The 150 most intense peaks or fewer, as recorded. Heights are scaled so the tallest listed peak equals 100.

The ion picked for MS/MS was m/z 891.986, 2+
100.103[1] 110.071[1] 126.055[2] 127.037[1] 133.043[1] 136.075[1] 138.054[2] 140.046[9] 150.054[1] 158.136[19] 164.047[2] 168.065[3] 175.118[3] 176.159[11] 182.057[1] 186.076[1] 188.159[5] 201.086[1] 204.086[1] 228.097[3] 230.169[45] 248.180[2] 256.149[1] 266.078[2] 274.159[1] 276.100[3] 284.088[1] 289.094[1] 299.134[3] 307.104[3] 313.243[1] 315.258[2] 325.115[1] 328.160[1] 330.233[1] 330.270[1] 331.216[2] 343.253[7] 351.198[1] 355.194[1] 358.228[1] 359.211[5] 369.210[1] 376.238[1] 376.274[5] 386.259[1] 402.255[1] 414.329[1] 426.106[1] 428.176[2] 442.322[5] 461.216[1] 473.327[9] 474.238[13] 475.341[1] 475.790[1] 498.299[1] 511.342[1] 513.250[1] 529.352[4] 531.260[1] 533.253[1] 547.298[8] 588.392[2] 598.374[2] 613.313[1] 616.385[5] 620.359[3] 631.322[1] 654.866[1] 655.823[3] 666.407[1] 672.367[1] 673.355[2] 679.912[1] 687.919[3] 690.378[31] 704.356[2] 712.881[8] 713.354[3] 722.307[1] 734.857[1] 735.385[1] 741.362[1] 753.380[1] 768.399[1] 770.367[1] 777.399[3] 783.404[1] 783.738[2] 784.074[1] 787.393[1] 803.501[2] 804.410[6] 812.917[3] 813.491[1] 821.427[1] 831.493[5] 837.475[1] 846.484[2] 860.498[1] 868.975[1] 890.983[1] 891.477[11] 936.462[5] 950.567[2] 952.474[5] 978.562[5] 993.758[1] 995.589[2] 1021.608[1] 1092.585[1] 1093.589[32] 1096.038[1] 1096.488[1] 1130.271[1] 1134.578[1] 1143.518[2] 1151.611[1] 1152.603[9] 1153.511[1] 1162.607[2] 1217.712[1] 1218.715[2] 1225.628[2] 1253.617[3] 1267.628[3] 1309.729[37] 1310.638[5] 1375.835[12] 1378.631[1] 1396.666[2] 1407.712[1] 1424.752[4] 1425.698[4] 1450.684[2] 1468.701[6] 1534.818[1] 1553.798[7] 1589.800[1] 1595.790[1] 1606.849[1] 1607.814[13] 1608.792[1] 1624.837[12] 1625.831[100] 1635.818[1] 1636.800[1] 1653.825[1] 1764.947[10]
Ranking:
#1 [+229.1629]-EDK[+229.1629]FDC[+57.0215]GPK[+229.1629] | 99%
Mods: a TMT 6/10/11-plex tag on the N-terminus, a TMT 6/10/11-plex tag on K3, carbamidomethylation on C6 and a TMT 6/10/11-plex tag on K9 | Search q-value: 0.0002 | Protein: ShKT domain-containing protein (NEMVEDRAFT_v1g241766, A7RZH9) | Organism: Nematostella vectensis
Explained peaks: intact tag at 230.169; y7 at 1309.729; b5 at 1093.589; y4 at 690.378; b2 at 474.238; y2 at 473.327; b5++ at 547.298; y8++ at 712.881; y1 at 376.274; y6 at 952.474; b4 at 978.562; b7 at 1310.638; b3 at 831.493; b1 at 359.211; y8 at 1424.752; b7++ at 655.823; b6 at 1253.617; DK[+229.1629]F internal at 620.359; a1 at 331.216; a4 at 950.567; a6 at 1225.628; y4-NH3 at 673.355; b8++ at 704.356; a3 at 803.501; DK[+229.1629]FD internal at 735.385; y5-H2O at 787.393; immonium C(cam) at 133.043; b3-H2O at 813.491; y4-H2O at 672.367

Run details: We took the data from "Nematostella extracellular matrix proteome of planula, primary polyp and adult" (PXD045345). In terms of species, the sample is from Nematostella vectensis. Conditions of this sample: material: decellularized mesoglea (extracellular matrix). Cleavage enzyme: trypsin. Recorded on Q Exactive.